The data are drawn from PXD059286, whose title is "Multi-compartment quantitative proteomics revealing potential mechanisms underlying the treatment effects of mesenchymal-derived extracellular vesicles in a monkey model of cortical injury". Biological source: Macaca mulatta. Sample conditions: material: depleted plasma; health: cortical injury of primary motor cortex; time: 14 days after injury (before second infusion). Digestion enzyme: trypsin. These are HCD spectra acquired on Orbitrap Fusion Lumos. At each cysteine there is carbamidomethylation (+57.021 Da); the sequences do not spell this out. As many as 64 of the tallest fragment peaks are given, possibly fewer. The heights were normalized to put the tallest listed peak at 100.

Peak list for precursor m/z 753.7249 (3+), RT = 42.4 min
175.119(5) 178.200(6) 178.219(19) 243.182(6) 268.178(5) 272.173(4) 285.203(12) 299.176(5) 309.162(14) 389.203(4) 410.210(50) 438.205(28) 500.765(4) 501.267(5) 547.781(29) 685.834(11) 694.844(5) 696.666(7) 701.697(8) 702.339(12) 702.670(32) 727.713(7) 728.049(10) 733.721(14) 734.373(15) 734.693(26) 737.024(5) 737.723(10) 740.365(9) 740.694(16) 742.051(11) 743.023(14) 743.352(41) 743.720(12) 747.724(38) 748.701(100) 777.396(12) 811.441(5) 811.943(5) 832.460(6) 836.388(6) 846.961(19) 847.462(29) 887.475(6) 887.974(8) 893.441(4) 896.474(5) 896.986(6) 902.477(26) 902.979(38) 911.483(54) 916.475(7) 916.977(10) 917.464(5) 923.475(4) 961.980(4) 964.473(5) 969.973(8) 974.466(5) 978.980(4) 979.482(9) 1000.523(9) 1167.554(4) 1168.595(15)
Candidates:
#1 KREEAPSLRPAPPPISGGGYR plus an aluminium ion in place of three protons (+23.958 Da), site not determined [0.40]
Peaks accounted for:
| m/z | ion |
|---|---|
| 175.119 | y_1 |
| 268.178 | b_2-NH3 |
| 285.203 | b_2 |
| 410.210 | a_3 |
| 438.205 | b_3 |
| 500.765 | y_10^2+ |
| 501.267 | y_10^2+ isotope |
| 747.724 | precursor-H2O^3+ |
| 811.441 | y_16^2+ |
| 811.943 | y_16^2+ isotope |
| 846.961 | y_17^2+ |
| 847.462 | y_17^2+ isotope |
| 902.477 | y_18-H2O^2+ |
| 902.979 | y_18-NH3^2+ |
| 911.483 | y_18^2+ |
| 978.980 | y_19-H2O^2+ |
| 979.482 | y_19-NH3^2+ |
| 1000.523 | y_10 |
| 1168.595 | y_12 |